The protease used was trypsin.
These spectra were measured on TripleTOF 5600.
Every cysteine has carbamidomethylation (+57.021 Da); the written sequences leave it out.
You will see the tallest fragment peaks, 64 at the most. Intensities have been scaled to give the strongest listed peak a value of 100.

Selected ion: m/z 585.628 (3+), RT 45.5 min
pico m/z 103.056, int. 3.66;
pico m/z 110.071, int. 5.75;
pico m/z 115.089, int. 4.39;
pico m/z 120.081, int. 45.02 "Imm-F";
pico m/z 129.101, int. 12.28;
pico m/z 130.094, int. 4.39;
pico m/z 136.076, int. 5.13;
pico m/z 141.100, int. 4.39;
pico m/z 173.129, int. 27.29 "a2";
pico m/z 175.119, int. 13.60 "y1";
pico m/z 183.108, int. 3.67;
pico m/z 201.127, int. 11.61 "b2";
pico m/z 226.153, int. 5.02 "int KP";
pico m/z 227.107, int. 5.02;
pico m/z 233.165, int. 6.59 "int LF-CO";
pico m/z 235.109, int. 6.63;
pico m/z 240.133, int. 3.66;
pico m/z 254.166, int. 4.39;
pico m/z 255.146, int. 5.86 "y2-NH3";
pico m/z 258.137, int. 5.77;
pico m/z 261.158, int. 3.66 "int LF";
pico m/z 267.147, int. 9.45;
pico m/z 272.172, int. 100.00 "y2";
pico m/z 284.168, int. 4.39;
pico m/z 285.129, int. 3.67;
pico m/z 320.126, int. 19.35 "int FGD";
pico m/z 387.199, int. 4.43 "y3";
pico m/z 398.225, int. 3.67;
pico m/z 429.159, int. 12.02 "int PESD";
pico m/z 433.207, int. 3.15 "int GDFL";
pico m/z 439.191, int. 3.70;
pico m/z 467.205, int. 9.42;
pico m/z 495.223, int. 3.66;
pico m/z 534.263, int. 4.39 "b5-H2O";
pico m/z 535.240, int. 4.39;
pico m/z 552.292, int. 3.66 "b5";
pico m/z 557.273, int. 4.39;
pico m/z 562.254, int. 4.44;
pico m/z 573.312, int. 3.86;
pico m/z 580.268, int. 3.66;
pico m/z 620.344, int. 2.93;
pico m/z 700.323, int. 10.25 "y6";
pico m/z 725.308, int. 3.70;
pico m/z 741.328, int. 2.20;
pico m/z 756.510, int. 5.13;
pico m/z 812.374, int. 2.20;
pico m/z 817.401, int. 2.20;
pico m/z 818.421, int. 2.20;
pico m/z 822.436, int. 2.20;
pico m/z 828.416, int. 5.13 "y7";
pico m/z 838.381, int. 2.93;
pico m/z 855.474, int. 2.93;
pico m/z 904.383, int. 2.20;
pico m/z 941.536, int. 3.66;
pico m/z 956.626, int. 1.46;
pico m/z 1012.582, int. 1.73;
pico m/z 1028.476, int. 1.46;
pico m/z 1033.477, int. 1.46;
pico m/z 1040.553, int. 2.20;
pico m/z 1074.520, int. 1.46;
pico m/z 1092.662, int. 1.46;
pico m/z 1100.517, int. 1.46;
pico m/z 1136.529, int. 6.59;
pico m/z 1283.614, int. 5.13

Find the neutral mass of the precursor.
Take the m/z, subtract 1.00728, multiply what remains by 3, and you get 1753.862 Da.

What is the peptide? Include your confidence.
SLFFGDFLKPESDPR
Est. probability: 0.99
Runners-up: none

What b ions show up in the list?
b2 and b5.